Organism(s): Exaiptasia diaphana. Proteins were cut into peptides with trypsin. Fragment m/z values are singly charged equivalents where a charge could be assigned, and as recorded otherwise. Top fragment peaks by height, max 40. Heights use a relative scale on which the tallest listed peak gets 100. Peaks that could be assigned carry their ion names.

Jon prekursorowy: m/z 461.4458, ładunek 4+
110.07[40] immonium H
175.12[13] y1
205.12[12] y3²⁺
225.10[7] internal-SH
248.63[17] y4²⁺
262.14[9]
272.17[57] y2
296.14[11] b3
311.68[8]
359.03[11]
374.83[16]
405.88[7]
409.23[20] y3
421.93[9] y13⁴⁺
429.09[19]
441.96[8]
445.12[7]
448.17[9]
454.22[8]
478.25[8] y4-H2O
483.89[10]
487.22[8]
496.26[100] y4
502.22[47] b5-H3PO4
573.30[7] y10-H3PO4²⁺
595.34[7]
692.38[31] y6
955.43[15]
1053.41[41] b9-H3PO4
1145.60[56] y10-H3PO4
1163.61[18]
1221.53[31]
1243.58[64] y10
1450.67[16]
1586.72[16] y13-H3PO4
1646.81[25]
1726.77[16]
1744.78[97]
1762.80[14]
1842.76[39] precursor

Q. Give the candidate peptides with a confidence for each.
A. TGHHS[Phospho]PRMS[Phospho]PVSHPR (98%)